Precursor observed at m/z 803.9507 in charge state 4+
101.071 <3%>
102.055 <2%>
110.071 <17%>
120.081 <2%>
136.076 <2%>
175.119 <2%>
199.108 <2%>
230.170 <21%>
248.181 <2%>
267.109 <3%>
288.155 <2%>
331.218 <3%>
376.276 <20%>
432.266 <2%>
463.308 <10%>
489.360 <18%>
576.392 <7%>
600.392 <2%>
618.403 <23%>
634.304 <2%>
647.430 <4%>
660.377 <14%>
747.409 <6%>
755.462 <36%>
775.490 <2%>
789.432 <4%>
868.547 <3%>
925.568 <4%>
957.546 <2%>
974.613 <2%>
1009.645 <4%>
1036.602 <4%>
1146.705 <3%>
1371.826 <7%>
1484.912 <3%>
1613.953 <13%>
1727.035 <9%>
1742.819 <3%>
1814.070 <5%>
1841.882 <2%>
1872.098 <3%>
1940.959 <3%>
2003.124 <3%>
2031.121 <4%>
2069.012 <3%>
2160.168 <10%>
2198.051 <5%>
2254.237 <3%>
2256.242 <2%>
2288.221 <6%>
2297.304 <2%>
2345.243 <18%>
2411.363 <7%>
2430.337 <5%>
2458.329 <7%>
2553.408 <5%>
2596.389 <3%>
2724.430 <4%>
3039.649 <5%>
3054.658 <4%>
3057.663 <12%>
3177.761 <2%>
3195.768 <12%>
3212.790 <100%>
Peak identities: 376.276 = y1+ +K(+229.16), 489.360 = y2+ +I, 618.403 = y3+ +E, 755.462 = y4+ +H, 868.547 = y5+ +L, 925.568 = y6+ +G, 2256.242 = y16+, 2553.408 = y19+ +SPL, 331.218 = b1+ +(+229.16)-T, 432.266 = b2+ +T, 660.377 = b4+ +LD, 747.409 = b5+ +S, 957.546 = b7+ +PL, 1371.826 = b9+ +GK(+229.16), 1484.912 = b10+ +L, 1613.953 = b11+ +E, 1727.035 = b12+ +L, 1814.070 = b13+ +S, 2031.121 = b15+ +GC(+57.02), 2160.168 = b16+ +E, 2288.221 = b17+ +Q, 2345.243 = b18+ +G, 2458.329 = b19+ +L, 2724.430 = b21+ +HE, 600.392 = y3-H2O+, 1036.602 = y7-NH3+, 2003.124 = a15+, 2430.337 = a19+, 3212.790 = parent+, 267.109 = HE internal, 101.071 = imm(Q), 102.055 = imm(E), 110.071 = imm(H), 230.170 = intact tag
Best match: (+229.16)-TTLDSPLGK(+229.16)LELSGC(+57.02)EQGLHEIK(+229.16) (99%)
Mods: a TMT 6/10/11-plex tag on the N-terminus, a TMT 6/10/11-plex tag on K9, carbamidomethylation on C15 and a TMT 6/10/11-plex tag on K23
Theoretical neutral mass: 3211.7731 Da
Error: +0.2 ppm
Backbone bonds with an ion: 18 of 22
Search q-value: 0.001
Source protein: Methylated-DNA--protein-cysteine methyltransferase (MGMT, P16455)
Residues: 10-32
Precursor neutral mass: 3211.774 Da

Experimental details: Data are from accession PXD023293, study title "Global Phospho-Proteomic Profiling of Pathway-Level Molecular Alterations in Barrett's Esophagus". The sample analysed here came from Homo sapiens. Protease: trypsin. Tandem mass spectra were obtained on Q Exactive HF-X. Where isotope peaks gave a fragment's charge, it was converted to its singly charged m/z.